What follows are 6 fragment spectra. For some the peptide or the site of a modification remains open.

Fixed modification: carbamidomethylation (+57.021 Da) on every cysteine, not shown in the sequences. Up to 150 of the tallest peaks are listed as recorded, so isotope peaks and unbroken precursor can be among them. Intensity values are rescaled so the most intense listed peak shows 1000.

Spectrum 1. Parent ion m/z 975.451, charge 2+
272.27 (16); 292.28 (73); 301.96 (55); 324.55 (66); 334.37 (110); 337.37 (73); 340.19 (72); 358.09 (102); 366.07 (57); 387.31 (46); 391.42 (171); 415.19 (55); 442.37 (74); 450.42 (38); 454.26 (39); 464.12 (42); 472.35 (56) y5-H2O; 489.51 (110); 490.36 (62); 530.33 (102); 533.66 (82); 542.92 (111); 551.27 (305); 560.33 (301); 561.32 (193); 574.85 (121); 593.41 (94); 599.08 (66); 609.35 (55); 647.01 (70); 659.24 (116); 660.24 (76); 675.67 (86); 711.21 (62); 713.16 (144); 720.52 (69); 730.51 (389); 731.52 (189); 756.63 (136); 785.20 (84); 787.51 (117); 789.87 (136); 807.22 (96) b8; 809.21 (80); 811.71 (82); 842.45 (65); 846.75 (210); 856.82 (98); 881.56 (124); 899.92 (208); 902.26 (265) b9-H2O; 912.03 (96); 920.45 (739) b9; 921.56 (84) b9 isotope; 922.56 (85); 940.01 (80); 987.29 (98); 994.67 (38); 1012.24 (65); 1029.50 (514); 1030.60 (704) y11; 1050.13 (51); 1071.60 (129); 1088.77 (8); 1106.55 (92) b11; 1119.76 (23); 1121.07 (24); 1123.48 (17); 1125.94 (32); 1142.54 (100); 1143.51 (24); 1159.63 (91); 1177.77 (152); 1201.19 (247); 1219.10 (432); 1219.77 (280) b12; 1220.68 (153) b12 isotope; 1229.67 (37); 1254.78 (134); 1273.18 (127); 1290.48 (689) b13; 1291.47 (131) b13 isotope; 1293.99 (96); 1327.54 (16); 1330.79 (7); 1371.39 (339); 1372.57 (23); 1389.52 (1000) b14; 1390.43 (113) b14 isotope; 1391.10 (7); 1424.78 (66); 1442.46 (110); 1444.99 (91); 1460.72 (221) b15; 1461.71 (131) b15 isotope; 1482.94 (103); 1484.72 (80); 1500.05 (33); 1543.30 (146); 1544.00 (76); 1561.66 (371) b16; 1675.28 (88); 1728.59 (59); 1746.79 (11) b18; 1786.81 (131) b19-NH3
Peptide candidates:
1. SGETEDSTIADIAVATNAGQ	very likely
Chemical formula: C78H128N22O36; Calculated mass: 1948.8862 Da; Source protein: Enolase (eno, P37869); Specificity: one end was not made by the enzyme

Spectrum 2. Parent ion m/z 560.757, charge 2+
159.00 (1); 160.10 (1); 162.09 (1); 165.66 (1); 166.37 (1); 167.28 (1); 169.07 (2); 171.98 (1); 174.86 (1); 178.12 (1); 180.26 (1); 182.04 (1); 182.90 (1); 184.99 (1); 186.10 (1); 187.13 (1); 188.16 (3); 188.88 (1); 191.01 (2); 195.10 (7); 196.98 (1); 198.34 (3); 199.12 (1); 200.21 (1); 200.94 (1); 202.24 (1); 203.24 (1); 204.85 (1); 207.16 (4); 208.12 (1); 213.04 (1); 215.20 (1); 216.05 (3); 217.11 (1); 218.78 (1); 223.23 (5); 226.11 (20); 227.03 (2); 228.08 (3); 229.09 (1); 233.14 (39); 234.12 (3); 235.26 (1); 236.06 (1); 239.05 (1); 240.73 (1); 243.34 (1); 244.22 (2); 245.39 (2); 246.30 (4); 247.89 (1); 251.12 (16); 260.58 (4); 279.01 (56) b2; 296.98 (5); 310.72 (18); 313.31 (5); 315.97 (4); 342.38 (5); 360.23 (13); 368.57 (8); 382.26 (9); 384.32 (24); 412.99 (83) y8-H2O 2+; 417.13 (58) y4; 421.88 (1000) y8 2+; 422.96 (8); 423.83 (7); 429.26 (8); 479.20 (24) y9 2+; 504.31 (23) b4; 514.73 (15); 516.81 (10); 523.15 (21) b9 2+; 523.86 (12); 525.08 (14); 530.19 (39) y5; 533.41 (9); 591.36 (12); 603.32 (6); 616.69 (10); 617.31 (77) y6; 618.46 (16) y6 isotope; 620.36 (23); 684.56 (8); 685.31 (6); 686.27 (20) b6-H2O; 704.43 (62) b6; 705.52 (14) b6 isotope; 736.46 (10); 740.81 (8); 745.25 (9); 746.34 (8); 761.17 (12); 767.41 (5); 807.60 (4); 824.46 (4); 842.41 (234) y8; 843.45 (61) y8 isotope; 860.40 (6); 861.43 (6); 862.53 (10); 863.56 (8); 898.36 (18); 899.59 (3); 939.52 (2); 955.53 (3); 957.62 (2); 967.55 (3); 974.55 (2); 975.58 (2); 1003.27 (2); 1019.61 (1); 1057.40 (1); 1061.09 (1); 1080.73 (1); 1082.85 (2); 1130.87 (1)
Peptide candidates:
1. YDPQSLGHFG	near certain
Chemical formula: C51H69N13O16; Calculated mass: 1119.4985 Da; Source protein: Ribonuclease R (rnr, O32231); Specificity: one end was not made by the enzyme

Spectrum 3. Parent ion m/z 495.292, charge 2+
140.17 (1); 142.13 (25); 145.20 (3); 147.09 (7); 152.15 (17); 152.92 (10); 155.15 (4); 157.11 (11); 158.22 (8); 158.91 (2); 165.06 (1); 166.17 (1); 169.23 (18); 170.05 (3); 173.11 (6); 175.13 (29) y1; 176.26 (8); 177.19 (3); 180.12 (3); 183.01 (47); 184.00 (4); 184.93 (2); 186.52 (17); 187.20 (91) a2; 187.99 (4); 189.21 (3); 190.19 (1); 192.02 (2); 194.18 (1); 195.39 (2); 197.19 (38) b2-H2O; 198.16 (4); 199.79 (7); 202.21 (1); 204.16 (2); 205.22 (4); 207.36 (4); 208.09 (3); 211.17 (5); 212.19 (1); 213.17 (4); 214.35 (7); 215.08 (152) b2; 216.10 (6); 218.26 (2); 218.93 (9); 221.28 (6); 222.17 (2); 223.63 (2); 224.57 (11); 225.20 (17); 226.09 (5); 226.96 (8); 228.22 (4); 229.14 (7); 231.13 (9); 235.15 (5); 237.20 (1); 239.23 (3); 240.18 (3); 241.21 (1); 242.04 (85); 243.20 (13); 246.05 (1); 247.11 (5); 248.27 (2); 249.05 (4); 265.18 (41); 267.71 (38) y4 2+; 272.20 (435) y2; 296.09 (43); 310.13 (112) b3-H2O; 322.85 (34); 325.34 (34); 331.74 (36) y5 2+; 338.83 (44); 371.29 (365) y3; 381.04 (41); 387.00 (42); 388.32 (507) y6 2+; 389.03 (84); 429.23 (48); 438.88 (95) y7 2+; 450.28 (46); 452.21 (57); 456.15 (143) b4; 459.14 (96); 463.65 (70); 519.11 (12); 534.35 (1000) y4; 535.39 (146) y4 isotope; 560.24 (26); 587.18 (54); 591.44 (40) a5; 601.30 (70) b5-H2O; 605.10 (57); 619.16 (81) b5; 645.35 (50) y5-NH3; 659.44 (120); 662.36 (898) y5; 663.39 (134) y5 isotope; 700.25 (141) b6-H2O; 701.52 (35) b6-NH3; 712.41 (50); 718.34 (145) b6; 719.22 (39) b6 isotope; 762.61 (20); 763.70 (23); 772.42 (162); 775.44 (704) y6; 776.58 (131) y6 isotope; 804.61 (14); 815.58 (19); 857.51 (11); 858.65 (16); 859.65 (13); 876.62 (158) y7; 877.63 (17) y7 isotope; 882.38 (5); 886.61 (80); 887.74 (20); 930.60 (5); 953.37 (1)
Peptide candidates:
1. ITIQYVPR	near certain
Chemical formula: C46H76N12O12; Calculated mass: 988.5706 Da; Source protein: Putative TrmH family tRNA/rRNA methyltransferase YacO (yacO, Q06753); Specificity: one end was not made by the enzyme

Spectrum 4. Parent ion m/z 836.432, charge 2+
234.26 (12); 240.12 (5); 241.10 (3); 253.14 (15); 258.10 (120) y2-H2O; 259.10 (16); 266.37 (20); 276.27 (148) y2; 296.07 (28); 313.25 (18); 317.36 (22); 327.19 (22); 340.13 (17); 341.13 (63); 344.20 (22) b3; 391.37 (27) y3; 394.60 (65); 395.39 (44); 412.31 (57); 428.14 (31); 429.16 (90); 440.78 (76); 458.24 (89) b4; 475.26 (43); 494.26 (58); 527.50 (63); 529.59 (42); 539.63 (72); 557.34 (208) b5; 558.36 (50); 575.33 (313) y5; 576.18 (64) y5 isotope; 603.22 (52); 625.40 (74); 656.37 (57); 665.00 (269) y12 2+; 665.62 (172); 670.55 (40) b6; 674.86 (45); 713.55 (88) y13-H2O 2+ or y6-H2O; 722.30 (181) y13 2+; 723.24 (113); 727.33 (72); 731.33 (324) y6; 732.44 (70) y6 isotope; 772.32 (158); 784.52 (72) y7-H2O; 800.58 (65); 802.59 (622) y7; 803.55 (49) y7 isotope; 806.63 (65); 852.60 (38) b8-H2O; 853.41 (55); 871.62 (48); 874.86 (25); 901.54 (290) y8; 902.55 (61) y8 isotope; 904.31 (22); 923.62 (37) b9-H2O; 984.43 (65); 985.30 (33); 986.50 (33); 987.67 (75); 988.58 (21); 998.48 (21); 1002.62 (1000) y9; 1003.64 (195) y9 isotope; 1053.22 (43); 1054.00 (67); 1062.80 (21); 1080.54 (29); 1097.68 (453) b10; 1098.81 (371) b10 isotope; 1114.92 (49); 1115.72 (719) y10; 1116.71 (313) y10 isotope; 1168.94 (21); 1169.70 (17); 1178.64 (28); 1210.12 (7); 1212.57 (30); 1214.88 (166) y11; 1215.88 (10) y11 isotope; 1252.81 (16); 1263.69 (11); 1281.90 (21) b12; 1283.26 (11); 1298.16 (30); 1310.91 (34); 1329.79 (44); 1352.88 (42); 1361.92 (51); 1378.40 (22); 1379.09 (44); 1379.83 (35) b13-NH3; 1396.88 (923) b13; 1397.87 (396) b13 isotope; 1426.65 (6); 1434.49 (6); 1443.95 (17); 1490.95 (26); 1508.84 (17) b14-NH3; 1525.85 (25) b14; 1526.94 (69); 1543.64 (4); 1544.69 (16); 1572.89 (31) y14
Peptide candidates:
1. VEDNVLTVARPSDQ[Deamidated]K	near certain
Chemical formula: C70H118N20O27; Calculated mass: 1670.8475 Da; Source protein: Large ribosomal subunit protein uL6 (rplF, P46898)

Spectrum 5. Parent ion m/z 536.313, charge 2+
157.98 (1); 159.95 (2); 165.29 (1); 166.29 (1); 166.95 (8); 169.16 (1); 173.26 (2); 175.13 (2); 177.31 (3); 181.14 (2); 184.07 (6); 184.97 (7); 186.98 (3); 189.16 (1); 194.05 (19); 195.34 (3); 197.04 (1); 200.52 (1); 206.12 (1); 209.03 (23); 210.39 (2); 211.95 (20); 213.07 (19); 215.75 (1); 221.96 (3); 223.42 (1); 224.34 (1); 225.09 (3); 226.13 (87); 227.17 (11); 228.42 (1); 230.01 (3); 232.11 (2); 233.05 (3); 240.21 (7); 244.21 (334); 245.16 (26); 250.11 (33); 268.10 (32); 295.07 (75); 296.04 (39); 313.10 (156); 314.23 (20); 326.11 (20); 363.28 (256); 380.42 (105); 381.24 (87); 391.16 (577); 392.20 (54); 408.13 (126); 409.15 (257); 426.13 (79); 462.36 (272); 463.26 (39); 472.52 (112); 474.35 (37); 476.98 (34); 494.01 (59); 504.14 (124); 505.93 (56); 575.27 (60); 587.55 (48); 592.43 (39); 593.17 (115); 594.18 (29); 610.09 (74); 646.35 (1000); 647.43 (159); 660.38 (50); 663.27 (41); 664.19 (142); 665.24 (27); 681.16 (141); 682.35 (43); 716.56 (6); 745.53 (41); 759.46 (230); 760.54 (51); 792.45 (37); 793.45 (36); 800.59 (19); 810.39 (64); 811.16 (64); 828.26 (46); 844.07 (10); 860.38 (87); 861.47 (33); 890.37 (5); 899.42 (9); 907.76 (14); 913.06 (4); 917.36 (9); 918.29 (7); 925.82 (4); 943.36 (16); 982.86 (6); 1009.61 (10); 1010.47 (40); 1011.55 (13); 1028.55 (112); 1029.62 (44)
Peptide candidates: unknown

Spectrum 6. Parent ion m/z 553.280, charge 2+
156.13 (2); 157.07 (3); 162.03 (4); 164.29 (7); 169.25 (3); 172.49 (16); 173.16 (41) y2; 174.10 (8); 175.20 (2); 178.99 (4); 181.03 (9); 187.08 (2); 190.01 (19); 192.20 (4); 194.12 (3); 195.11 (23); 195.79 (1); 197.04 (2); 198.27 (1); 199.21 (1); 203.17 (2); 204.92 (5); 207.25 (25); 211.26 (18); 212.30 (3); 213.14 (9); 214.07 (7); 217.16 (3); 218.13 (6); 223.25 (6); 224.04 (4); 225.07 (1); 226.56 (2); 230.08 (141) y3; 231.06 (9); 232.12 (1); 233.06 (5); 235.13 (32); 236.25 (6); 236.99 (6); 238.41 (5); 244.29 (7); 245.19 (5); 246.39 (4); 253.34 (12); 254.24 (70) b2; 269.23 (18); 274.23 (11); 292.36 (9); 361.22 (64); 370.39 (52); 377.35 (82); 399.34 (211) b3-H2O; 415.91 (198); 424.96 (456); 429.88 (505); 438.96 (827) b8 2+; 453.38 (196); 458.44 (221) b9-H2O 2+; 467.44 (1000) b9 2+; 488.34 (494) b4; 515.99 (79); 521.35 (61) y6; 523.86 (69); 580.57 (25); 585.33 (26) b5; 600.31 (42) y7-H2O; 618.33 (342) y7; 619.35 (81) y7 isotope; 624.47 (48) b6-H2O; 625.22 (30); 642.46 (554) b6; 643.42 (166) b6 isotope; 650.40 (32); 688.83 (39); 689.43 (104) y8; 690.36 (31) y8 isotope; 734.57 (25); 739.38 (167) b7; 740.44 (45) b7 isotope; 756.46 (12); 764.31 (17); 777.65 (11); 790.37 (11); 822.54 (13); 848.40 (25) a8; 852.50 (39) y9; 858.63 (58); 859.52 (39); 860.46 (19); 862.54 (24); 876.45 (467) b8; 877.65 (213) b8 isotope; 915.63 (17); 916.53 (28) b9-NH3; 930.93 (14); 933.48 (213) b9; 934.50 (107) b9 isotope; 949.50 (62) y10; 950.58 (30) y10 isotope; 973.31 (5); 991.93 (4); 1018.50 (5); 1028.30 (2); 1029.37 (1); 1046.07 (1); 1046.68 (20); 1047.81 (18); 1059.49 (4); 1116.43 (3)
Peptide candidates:
1. RPYAPGPHGPG	near certain
Chemical formula: C50H72N16O13; Calculated mass: 1104.5465 Da; Source protein: Small ribosomal subunit protein uS4 (rpsD, P21466); Specificity: one end was not made by the enzyme

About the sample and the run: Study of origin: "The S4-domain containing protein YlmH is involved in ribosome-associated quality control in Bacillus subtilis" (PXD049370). The sample comes from Bacillus subtilis subsp. subtilis str. 168. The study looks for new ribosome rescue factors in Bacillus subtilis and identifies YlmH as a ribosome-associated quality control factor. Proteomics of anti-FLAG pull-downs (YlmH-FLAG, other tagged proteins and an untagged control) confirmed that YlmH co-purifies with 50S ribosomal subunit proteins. FLAG-tagged protein pulled down with anti-FLAG M2 beads from LB-grown cells, SDS-PAGE, in-gel trypsin digestion, C18 cleanup; Easy-nLC 1200, 50 cm C18 column, 60 min gradient, Q Exactive Plus, HCD, label-free. Enzyme used for proteolysis: trypsin. The instrument used was Q Exactive Plus. The fragment scans are low resolution (about ±0.5 m/z).